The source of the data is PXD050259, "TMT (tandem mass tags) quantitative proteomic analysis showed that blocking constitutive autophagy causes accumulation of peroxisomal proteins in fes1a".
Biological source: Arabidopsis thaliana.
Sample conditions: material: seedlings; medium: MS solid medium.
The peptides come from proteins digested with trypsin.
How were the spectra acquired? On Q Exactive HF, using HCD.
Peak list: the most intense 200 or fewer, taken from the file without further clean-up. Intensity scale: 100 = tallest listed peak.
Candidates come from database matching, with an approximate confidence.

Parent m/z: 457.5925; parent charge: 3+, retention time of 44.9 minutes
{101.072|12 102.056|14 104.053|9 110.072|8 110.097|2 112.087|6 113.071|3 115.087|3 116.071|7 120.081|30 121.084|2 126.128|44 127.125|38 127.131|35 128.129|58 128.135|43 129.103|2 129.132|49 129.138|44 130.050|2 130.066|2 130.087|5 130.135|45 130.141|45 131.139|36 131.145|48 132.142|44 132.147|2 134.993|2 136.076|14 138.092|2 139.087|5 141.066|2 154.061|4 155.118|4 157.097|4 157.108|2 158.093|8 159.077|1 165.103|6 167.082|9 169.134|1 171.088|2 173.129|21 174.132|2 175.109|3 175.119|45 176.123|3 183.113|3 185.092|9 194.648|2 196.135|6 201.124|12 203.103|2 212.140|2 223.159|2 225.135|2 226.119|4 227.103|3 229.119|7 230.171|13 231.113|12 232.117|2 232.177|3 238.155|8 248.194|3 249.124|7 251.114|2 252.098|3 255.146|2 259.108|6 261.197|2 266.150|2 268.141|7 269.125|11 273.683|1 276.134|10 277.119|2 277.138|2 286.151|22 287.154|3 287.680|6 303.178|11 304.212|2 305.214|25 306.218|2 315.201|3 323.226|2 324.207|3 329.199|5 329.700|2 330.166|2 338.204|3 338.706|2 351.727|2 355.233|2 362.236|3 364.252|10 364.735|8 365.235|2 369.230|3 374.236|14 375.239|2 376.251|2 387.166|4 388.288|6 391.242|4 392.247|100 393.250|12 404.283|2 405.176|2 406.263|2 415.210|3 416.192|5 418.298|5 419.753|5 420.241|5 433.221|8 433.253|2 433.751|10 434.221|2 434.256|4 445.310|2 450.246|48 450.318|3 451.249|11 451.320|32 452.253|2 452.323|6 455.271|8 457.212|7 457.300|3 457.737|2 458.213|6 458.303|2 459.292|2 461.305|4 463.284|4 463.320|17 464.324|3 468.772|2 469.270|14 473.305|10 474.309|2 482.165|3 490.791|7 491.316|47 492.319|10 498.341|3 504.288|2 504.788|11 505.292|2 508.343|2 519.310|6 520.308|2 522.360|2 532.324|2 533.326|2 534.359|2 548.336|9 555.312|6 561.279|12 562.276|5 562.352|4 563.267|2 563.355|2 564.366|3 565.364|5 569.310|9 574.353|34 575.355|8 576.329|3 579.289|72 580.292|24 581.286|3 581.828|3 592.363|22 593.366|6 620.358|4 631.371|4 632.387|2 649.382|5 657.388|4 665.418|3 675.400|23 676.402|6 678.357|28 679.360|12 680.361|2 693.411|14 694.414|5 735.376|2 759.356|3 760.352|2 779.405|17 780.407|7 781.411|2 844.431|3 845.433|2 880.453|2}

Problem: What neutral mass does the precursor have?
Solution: Neutral mass = 3 × (m/z − 1.00728) = 1369.756 Da.

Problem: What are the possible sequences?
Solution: (+304.21)-SVTTVEFQR
Match confidence: 99%

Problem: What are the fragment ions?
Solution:
175.119,y1
303.178,y2
450.246,y3
579.289,y4
678.357,y5
779.405,y6
880.453,y7
392.247,b1
491.316,b2
592.363,b3
693.411,b4
157.108,y1-H2O
158.093,y1-NH3
286.151,y2-NH3
433.221,y3-NH3
561.279,y4-H2O
473.305,b2-H2O
574.353,b3-H2O
675.400,b4-H2O
364.252,a1
463.320,a2
564.366,a3
665.418,a4
173.129,int. VT-CO
175.109,int. TT-CO
183.113,int. VT-H2O
185.092,int. TT-H2O
201.124,int. VT
203.103,int. TT
229.119,int. VE
249.124,int. EF-CO
259.108,int. EF-H2O
276.134,int. FQ
277.119,int. EF
330.166,int. TVE
387.166,int. EFQ-H2O
405.176,int. EFQ
101.072,immonium Q
102.056,immonium E
112.087,immonium R-NH3
120.081,immonium F
305.214,tag ion
126.128,reporter ion
127.125,reporter ion
127.131,reporter ion
128.129,reporter ion
128.135,reporter ion
129.132,reporter ion
129.138,reporter ion
130.135,reporter ion
130.141,reporter ion
131.139,reporter ion
131.145,reporter ion
132.142,reporter ion
132.147,reporter ion
121.084,immonium F iso1
174.132,int. VT-CO iso1
176.123,y1 iso1
277.138,int. FQ iso1
287.154,y2-NH3 iso1
306.218,tag ion iso1
393.250,b1 iso1
434.221,y3-NH3 iso1
451.249,y3 iso1
452.253,y3 iso2
464.324,a2 iso1
474.309,b2-H2O iso1
492.319,b2 iso1
575.355,b3-H2O iso1
580.292,y4 iso1
593.366,b3 iso1
676.402,b4-H2O iso1
679.360,y5 iso1
680.361,y5 iso2
694.414,b4 iso1
780.407,y6 iso1
781.411,y6 iso2

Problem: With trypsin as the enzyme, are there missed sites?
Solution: The peptide contains none.

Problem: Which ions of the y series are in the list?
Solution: y1, y2, y3, y4, y5, y6 and y7.

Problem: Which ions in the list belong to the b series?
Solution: b1, b2, b3 and b4.